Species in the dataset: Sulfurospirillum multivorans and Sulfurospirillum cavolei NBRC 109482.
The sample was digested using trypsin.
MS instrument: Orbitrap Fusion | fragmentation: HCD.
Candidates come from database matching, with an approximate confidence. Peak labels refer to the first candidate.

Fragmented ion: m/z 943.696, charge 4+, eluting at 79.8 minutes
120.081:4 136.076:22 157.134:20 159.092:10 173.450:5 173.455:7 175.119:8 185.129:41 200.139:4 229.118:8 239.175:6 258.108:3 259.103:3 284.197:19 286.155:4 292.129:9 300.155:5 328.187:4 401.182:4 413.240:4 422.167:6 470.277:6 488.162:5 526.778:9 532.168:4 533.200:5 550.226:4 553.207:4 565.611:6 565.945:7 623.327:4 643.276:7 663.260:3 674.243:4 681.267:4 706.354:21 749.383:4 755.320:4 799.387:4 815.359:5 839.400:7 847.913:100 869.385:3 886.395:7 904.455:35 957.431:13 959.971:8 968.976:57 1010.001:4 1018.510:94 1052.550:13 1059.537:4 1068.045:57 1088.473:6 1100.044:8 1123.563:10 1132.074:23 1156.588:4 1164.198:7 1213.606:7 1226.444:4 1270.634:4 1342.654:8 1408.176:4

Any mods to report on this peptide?
Negative.

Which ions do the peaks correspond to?
y1: 175.119
y4: 623.327
y8: 1052.550
y8^2: 526.778
y11^2: 706.354
y13^2: 799.387
y14^2: 847.913
y14^3: 565.611
y15^2: 904.455
y16^2: 968.976
y17^2: 1018.510
y18^2: 1068.045
y19^2: 1132.074
y20^2: 1213.606
y21^2: 1270.634
y23^2: 1342.654
y24^2: 1408.176
b2: 185.129
b3: 284.197
b4: 470.277
b7: 815.359
b8: 886.395
b9: 957.431
b10: 1088.473
y2-18: 286.155
y14-17^2: 839.400
y16-18^2: 959.971
y17-17^2: 1010.001
y18-17^2: 1059.537
y19-17^2: 1123.563
a2: 157.134
int(KA): 200.139
int(VE): 229.118
int(DAA): 258.108
int(GSN): 259.103
int(YQ): 292.129
int(ADL): 300.155
int(VVE): 328.187
int(VWD): 401.182
int(GSNY): 422.167
int(WDDD): 532.168
int(PADLMD): 643.276
Y immonium: 136.076
W immonium: 159.092
y14^3 iso1: 565.945

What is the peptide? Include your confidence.
ALVWDDDAAMGSNYQVVEIPADLMDKATEYRER
Confidence: 0.99
Competing matches: nothing close

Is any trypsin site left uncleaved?
2 left uncut: after K26 and R31.